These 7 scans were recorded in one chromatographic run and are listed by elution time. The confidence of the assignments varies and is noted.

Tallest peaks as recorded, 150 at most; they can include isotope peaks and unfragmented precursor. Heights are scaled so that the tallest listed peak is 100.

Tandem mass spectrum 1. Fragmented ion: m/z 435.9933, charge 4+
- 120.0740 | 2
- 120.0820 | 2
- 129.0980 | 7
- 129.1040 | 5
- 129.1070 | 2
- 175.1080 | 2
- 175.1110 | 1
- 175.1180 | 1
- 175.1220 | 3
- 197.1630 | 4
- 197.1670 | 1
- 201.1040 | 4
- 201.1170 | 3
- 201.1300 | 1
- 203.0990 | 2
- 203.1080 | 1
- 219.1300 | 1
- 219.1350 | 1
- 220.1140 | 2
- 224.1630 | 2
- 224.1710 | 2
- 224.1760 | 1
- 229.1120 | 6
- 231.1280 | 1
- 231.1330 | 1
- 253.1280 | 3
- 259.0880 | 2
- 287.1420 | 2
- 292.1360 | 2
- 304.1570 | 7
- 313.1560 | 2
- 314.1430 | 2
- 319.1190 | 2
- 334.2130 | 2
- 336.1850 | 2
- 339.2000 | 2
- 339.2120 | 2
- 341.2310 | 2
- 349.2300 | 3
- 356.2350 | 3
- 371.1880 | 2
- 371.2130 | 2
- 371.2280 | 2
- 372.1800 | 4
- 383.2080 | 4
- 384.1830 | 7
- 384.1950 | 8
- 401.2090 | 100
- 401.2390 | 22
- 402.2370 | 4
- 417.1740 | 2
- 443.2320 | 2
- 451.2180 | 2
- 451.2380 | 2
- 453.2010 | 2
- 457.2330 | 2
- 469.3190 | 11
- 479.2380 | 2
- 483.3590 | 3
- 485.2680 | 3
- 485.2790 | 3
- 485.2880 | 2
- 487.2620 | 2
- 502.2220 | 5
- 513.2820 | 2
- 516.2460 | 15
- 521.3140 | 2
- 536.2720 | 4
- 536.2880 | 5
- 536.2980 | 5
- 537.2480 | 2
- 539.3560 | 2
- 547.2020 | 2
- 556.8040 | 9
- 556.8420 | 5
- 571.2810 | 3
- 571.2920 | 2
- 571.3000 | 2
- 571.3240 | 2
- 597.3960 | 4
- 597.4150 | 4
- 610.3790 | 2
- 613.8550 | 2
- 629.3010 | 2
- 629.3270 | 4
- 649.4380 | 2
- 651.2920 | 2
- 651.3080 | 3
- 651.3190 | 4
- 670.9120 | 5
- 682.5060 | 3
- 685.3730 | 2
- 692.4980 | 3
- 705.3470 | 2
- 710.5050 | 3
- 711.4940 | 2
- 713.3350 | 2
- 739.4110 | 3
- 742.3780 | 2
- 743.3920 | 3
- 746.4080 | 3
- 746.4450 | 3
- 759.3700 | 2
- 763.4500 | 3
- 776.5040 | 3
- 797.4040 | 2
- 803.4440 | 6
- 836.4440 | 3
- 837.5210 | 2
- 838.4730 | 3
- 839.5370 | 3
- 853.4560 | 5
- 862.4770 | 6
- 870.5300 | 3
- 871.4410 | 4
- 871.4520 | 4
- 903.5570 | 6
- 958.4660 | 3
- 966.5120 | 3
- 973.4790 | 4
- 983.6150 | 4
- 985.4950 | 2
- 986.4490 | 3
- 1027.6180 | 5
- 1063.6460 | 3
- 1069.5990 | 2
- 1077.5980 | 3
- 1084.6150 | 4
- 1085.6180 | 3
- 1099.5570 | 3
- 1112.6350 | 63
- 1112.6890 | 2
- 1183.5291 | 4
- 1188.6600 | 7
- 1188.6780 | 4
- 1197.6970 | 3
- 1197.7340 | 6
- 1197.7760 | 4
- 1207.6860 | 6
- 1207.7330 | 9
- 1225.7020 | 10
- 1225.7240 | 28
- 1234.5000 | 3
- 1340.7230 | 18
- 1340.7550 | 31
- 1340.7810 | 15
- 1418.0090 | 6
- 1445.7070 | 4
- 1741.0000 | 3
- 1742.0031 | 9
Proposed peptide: KILNKIESGELDPER
Confidence: firm, 99%
Interpreted peaks: 175.12 [y1], 201.12 [y3++], 224.17 [b2-H2O], 287.14 [y2-NH3], 304.16 [y2], 356.24 [int(LNK)], 371.19 [y6-NH3++], 371.23 [int(KIE)], 383.21 [y3-H2O], 384.18 [y3-NH3], 401.21 [y3], 469.32 [b4], 485.28 [int(NKIE)], 516.25 [y4], 556.80 [b10++], 597.42 [b5], 629.33 [y5], 682.51 [a6], 692.50 [b6-H2O], 710.51 [b6], 797.40 [y7-H2O], 839.54 [b7], 983.62 [b9], 1112.64 [b10], 1197.73 [a11], 1207.69 [b11-H2O], 1225.72 [b11], 1340.76 [b12]

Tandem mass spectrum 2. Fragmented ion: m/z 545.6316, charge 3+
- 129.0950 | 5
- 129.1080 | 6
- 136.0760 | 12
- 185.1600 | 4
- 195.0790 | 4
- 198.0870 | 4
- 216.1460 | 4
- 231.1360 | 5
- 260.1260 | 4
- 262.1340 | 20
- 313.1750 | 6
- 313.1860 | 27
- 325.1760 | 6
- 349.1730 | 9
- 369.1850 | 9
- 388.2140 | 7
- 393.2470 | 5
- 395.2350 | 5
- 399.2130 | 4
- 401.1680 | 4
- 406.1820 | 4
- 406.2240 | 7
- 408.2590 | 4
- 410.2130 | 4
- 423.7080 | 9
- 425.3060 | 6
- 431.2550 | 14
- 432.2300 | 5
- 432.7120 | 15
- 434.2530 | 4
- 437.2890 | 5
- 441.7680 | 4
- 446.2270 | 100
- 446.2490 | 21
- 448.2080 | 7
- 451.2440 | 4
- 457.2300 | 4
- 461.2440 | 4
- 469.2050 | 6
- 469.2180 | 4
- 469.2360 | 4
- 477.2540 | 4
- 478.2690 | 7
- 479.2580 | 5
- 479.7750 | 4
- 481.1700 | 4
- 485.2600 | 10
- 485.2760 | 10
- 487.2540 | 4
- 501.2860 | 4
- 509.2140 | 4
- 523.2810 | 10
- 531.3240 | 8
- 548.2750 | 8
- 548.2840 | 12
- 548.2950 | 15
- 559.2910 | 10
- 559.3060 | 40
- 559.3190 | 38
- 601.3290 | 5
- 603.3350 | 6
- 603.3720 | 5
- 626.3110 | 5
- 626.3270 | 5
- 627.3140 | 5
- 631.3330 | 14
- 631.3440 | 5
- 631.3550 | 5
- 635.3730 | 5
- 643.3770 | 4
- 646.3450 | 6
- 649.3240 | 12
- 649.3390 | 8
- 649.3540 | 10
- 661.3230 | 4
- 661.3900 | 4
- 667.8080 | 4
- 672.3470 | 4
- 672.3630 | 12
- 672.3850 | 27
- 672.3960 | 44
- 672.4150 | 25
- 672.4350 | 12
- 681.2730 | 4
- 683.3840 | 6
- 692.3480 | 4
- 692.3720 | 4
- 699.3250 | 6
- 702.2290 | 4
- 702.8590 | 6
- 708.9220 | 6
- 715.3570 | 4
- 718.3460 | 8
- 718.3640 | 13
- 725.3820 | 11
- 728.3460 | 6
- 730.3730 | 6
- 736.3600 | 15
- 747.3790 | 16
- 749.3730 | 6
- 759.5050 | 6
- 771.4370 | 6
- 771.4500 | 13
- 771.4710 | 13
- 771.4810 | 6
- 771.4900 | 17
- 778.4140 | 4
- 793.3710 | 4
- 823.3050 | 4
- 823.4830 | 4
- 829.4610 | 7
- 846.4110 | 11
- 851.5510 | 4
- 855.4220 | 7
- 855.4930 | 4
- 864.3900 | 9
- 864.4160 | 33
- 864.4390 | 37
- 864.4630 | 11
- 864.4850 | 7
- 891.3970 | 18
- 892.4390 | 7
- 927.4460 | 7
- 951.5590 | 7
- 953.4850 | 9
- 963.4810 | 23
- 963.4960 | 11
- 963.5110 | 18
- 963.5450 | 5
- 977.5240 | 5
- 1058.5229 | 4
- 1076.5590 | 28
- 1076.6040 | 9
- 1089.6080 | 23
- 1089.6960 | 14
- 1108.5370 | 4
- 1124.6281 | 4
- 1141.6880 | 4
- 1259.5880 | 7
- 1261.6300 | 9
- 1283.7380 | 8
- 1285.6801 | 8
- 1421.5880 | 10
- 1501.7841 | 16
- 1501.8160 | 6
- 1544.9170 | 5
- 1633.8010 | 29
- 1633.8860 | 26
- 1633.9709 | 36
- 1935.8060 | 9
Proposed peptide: GGKYAATSQVLLPSKD
Confidence: firm, 99%
Interpreted peaks: 136.08 [immonium Y], 260.13 [int(ATS)], 262.13 [y2], 313.19 [int(PSK)], 325.18 [b7++], 349.17 [y3], 406.22 [b4], 423.71 [b9-H2O++], 432.71 [b9++], 446.23 [y4], 477.25 [b5], 485.26 [y9-NH3++], 548.28 [b6], 559.31 [y5], 631.33 [b7-H2O], 649.32 [b7], 672.40 [y6], 718.35 [b8-H2O], 736.36 [b8], 771.47 [y7], 846.41 [b9-H2O], 864.42 [b9], 963.50 [b10], 1058.52 [b11-H2O], 1076.56 [b11], 1501.82 [b15]

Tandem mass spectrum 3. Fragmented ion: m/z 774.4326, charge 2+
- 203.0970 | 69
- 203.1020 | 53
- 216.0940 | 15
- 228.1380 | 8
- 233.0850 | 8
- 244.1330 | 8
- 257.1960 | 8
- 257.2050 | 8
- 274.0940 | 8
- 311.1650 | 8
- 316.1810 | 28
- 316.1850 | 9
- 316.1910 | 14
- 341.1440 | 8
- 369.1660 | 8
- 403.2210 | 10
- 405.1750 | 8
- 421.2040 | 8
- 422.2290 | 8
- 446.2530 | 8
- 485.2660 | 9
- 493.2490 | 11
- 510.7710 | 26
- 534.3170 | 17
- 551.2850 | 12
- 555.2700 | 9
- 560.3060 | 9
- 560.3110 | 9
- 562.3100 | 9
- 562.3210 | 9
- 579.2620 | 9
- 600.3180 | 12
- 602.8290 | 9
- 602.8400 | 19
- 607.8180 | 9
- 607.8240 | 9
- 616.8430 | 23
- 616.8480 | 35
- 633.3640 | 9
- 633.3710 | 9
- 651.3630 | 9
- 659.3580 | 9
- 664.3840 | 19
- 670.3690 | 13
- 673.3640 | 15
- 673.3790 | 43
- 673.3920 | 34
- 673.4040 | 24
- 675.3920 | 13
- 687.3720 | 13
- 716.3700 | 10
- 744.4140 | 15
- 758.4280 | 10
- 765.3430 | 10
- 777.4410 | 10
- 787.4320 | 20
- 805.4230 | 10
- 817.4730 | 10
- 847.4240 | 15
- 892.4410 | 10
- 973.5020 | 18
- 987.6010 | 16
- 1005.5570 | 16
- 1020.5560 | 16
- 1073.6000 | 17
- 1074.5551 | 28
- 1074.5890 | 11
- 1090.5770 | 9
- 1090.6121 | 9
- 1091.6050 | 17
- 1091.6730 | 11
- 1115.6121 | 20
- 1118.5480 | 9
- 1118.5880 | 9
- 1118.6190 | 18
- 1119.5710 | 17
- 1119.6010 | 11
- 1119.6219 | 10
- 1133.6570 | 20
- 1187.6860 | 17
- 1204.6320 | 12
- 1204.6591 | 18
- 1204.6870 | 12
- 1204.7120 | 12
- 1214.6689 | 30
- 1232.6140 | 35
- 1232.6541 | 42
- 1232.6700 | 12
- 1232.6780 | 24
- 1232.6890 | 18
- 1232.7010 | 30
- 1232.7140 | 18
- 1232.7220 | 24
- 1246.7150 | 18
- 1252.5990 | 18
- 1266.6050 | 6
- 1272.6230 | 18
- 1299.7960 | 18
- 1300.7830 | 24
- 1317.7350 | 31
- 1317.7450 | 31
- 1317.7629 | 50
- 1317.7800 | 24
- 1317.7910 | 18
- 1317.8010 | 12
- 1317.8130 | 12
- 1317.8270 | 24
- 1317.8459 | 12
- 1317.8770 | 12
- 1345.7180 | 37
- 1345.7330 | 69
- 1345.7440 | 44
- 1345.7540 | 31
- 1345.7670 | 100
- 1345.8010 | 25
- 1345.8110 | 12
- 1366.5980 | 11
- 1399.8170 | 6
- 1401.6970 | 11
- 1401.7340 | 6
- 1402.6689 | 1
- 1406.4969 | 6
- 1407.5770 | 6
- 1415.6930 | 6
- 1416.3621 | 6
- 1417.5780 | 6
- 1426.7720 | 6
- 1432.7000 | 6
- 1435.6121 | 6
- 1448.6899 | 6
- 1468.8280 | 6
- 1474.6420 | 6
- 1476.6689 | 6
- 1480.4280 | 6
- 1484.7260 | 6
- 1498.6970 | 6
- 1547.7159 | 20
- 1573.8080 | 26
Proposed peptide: RGGKYAATSQVLLPS
Confidence: firm, 99%
Interpreted peaks: 203.10 [y2], 244.13 [int(AAT)], 316.19 [y3], 403.22 [b8++], 510.77 [b10++], 534.32 [a5], 551.29 [b11-H2O++], 560.31 [b11++], 562.31 [b5], 607.82 [b12-H2O++], 616.84 [b12++], 633.36 [b6], 659.36 [y13-NH3++], 664.38 [b13-H2O++], 673.38 [b13++], 687.37 [b7-NH3], 777.44 [a8], 787.43 [b8-H2O], 805.42 [b8], 892.44 [b9], 1020.56 [b10], 1091.61 [a11], 1119.60 [b11], 1204.69 [a12], 1214.67 [b12-H2O], 1232.68 [b12], 1317.74 [y13-NH3], 1317.76 [a13], 1345.75 [b13]

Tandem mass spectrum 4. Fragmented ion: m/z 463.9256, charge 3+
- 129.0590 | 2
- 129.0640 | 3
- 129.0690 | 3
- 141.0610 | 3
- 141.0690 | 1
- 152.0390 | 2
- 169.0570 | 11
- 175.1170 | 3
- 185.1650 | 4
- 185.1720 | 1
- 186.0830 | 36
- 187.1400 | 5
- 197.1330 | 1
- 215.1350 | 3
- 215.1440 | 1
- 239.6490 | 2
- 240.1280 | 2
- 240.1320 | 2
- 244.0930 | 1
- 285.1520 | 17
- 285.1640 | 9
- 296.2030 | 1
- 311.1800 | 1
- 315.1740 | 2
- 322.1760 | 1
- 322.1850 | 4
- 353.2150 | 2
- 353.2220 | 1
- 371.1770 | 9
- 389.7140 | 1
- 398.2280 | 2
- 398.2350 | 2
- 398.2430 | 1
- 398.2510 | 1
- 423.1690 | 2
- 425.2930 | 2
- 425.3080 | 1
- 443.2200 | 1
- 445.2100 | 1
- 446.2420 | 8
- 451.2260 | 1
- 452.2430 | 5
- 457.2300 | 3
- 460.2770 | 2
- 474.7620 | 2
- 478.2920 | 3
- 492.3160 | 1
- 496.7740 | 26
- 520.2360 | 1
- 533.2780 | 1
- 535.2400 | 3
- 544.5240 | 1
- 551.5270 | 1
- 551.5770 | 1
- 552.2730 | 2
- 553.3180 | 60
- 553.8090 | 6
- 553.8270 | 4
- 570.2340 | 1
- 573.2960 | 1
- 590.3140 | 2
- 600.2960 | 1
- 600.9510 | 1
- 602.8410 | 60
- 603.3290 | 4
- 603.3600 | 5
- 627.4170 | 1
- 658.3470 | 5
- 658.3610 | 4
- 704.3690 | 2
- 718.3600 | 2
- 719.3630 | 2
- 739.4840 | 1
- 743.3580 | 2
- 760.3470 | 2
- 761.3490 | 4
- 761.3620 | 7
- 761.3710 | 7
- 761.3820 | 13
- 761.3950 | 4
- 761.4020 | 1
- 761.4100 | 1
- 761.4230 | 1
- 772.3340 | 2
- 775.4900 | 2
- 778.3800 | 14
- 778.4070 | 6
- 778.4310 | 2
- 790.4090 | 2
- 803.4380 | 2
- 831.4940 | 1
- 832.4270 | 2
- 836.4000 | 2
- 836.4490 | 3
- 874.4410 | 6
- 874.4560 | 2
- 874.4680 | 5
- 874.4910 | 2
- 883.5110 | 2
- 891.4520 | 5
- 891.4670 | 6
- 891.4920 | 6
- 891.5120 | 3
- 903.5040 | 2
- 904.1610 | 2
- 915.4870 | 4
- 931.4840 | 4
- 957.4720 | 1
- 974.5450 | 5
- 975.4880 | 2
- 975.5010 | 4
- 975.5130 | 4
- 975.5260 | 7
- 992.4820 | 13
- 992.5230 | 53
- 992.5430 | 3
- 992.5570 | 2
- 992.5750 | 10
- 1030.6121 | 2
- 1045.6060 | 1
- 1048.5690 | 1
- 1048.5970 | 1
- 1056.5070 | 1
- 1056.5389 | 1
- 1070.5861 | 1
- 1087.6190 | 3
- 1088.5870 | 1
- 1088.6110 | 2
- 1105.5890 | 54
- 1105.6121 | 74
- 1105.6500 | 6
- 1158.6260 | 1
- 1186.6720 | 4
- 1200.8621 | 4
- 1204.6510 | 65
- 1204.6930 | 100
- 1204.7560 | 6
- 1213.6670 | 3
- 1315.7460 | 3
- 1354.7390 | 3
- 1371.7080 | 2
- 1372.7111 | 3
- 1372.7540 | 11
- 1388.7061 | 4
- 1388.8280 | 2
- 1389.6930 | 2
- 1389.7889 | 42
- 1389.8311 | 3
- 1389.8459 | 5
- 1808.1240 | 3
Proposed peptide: GQVITIGNERFR
Confidence: firm, 99%
Interpreted peaks: 169.06 [b2-NH3], 175.12 [y1], 186.08 [b2], 187.14 [int(IT-CO)], 215.14 [int(IT)], 239.65 [y3++], 244.09 [int(NE)], 285.15 [b3], 322.19 [y2], 389.71 [y6++], 398.24 [b4], 446.24 [y7++], 460.28 [y3-H2O], 478.29 [y3], 496.77 [y8++], 553.32 [y9++], 553.83 [y9++ isotope], 590.31 [y4-NH3], 602.84 [y10++], 658.36 [y11-NH3++], 704.37 [y5-NH3], 761.37 [y6-NH3], 778.41 [y6], 874.46 [y7-NH3], 891.49 [y7], 974.55 [y8-H2O], 975.50 [y8-NH3], 992.52 [y8], 1087.62 [y9-H2O], 1088.59 [y9-NH3], 1088.61 [y9-H2O isotope], 1105.61 [y9], 1186.67 [y10-H2O], 1204.69 [y10], 1315.75 [y11-NH3]

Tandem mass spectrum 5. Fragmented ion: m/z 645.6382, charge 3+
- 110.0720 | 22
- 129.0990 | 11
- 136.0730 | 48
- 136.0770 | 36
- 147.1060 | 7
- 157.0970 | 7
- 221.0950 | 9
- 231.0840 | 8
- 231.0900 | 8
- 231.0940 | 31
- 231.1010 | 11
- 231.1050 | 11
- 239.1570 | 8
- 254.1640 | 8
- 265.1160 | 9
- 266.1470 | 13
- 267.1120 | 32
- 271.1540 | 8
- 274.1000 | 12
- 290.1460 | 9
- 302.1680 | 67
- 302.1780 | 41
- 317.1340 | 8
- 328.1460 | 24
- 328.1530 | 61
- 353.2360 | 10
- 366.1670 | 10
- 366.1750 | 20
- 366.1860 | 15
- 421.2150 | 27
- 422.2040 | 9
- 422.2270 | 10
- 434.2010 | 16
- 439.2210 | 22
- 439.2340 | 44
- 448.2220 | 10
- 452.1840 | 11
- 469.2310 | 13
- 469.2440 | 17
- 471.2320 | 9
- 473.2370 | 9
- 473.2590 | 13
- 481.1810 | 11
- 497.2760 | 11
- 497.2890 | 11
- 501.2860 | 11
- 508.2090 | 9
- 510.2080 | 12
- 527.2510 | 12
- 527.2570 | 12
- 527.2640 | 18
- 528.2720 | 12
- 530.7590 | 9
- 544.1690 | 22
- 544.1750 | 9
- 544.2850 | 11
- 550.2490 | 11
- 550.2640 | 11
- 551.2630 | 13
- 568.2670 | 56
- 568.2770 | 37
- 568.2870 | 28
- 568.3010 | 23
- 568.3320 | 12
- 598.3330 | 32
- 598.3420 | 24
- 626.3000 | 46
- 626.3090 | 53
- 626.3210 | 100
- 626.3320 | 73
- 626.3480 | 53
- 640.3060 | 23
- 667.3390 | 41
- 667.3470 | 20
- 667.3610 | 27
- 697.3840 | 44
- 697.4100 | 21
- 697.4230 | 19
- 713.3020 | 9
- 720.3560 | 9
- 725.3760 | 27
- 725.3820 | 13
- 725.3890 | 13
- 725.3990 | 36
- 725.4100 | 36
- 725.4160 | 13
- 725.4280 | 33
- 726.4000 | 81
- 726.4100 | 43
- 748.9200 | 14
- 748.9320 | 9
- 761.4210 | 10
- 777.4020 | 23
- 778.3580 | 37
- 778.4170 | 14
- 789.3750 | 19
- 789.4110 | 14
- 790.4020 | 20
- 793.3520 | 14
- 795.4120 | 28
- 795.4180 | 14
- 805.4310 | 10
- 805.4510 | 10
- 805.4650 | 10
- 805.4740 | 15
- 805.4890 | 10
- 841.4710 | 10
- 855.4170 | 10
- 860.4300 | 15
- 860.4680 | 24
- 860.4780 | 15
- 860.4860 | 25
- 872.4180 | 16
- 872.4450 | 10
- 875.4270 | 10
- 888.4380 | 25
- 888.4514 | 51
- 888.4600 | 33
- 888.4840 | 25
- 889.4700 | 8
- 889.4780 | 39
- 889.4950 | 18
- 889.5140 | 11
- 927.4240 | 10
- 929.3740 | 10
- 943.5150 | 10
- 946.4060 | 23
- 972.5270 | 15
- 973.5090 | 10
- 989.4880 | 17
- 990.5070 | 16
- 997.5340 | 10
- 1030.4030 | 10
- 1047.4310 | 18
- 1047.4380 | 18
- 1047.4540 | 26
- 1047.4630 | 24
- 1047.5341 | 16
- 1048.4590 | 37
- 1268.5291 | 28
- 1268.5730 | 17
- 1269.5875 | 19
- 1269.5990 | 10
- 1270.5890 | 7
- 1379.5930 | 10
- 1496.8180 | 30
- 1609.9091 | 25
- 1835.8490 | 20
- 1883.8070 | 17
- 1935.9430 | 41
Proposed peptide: VPRSGEVYTCQVEHPSM(ox)
Confidence: fair, 70%
Other possibilities: VPRSGEVYTCQVEH(ox)PSM - speculative, 10%; VPRSGEVYTCQVEHP(ox)SM - speculative, 5%
Localization is not certain.
Interpreted peaks for the leading candidate: 110.07 [immonium H], 136.08 [immonium Y], 353.24 [b3], 422.20 [y7++], 497.29 [b5], 598.33 [a6], 626.32 [b6], 697.41 [a7], 725.40 [b7], 793.35 [b14++], 860.47 [a8], 888.46 [b8], 889.47 [b8 isotope], 929.37 [y8-NH3], 946.41 [y8], 989.49 [b9], 990.51 [b9 isotope], 1030.40 [y9-NH3], 1047.43 [y9], 1835.85 [y16]

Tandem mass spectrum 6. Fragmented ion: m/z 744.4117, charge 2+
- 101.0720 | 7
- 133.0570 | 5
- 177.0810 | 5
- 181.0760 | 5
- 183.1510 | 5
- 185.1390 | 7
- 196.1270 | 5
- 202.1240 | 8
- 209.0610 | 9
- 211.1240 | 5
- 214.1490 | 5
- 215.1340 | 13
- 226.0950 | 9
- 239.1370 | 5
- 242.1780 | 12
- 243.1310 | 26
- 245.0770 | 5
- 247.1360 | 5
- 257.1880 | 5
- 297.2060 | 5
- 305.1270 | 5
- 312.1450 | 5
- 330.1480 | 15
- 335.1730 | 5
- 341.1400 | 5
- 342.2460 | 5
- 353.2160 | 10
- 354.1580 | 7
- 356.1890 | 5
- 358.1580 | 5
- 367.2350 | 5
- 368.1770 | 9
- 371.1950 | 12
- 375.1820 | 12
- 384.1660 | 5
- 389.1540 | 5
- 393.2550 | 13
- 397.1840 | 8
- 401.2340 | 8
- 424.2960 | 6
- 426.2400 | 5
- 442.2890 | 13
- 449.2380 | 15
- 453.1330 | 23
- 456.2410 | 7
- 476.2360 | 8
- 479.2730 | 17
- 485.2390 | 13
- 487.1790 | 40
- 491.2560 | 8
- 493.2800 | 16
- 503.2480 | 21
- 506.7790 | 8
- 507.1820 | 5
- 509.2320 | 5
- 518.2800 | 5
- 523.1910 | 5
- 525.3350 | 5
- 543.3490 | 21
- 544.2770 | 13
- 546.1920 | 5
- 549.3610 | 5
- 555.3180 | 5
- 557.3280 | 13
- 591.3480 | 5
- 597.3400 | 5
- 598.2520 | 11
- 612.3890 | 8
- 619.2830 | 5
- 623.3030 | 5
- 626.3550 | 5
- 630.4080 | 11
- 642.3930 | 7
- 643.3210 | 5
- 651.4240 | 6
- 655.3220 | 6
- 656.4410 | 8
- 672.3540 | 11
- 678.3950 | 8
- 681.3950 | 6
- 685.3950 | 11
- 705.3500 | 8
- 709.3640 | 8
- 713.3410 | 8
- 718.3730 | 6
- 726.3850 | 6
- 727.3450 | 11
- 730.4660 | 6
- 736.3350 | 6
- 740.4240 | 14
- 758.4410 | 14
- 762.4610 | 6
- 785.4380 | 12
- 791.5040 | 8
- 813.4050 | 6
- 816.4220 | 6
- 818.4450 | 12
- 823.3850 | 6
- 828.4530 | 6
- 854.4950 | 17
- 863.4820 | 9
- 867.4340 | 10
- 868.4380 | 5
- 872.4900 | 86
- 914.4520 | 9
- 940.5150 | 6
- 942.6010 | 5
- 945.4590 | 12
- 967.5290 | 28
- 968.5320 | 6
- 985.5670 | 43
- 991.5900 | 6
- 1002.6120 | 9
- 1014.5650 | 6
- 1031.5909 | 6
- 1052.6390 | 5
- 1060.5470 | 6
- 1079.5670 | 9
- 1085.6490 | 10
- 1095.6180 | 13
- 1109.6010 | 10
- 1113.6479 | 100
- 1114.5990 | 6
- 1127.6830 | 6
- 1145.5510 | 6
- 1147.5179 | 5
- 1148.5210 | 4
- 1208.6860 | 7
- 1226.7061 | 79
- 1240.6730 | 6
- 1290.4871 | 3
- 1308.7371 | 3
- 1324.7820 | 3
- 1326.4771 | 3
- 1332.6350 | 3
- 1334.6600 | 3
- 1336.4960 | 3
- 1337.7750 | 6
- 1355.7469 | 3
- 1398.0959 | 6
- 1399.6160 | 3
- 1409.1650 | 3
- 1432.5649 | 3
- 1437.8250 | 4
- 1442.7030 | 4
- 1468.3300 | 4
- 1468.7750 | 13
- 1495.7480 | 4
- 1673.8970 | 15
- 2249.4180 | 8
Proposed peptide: KLTVTSQNLQLEN
Confidence: firm, 99%
Interpreted peaks: 101.07 [immonium Q], 133.06 [y1], 242.18 [b2], 243.13 [int(LE)], 245.08 [y2-NH3], 356.19 [int(QNL)], 358.16 [y3-NH3], 371.20 [int(QLE)], 375.18 [y3], 424.30 [b4-H2O], 442.29 [b4], 485.24 [y4-H2O], 493.28 [b9++], 503.25 [y4], 525.34 [b5-H2O], 543.35 [b5], 557.33 [b10++], 612.39 [b6-H2O], 678.40 [b12++], 713.34 [y6-NH3], 740.42 [b7-H2O], 758.44 [b7], 854.50 [b8-H2O], 872.49 [b8], 945.46 [y8], 967.53 [b9-H2O], 968.53 [b9-H2O isotope], 985.57 [b9], 1095.62 [b10-H2O], 1113.65 [b10], 1145.55 [y10], 1208.69 [b11-H2O], 1226.71 [b11], 1337.78 [b12-H2O], 1355.75 [b12]

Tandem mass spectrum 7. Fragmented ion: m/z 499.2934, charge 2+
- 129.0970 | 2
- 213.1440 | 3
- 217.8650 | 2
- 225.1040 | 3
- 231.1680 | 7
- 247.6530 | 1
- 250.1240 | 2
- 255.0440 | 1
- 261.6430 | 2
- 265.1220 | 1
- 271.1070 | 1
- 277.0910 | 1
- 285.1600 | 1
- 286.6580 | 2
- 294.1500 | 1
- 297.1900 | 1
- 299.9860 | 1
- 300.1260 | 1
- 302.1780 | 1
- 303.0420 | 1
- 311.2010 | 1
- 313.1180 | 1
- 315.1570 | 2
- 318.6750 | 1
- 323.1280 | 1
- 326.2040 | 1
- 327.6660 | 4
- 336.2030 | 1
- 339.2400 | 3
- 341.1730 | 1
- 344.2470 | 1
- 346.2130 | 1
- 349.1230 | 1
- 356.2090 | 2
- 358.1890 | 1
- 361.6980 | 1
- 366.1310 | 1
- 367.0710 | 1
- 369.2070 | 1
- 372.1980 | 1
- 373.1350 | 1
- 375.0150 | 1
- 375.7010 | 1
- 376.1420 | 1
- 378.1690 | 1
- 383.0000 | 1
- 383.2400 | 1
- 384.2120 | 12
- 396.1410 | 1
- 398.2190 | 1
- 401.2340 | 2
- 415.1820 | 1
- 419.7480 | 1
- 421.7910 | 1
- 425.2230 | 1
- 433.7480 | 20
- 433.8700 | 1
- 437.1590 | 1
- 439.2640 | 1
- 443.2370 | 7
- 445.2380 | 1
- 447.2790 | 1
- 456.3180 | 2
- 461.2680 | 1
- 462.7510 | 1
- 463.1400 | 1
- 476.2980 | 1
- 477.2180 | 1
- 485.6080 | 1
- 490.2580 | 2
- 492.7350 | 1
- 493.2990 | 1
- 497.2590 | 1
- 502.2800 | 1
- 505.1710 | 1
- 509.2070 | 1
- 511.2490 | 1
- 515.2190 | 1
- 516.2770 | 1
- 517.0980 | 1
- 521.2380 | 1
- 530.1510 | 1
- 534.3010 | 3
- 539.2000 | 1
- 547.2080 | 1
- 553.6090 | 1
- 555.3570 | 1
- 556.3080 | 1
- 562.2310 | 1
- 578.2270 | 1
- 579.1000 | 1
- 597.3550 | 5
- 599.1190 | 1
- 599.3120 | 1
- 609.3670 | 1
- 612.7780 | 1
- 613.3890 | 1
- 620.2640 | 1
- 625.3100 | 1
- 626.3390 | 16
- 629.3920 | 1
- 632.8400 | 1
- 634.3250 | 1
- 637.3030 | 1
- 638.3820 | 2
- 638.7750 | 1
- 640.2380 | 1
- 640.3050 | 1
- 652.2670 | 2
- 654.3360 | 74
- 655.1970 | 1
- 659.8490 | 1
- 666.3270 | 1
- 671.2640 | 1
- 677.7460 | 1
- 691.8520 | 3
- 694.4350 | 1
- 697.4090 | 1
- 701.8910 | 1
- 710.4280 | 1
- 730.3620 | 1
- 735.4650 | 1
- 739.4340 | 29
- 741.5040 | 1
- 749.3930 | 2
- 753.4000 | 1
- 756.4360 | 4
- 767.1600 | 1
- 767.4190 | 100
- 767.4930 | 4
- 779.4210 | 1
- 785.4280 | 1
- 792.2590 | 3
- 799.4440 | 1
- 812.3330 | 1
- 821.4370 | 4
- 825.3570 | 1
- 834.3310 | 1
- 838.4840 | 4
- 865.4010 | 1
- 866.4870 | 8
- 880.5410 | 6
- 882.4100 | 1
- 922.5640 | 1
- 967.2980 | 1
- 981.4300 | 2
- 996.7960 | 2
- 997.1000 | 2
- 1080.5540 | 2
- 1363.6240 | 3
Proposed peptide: RQASPNIVI
Confidence: fair, 65%
Interpreted peaks: 231.17 [y2], 261.64 [b5-H2O++], 327.67 [b6++], 356.21 [b3], 375.70 [b7-NH3++], 384.21 [b7++], 425.22 [b4-H2O], 433.75 [b8++], 443.24 [b4], 555.36 [y5], 626.34 [a6], 637.30 [b6-NH3], 654.34 [b6], 739.43 [a7], 767.42 [b7], 838.48 [a8], 866.49 [b8]

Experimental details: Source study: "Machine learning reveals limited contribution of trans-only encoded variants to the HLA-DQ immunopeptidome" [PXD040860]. Taxon: Homo sapiens. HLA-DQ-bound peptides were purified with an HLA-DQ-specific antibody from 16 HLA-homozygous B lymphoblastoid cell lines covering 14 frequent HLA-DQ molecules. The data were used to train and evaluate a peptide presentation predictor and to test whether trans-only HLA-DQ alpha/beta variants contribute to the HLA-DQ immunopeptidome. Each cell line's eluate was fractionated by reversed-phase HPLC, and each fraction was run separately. Sample details: run type: fraction series; strain: IHW09093; material: HLA-homozygous B lymphoblastoid cells; medium: RPMI with 15% fetal bovine serum and sodium pyruvate; extract: HLA-DQ-bound peptides (SPVL3 antibody affinity eluate); fraction: RP-HPLC fraction 19. The samples were not digested with a protease. Spectra were acquired on TripleTOF 5600.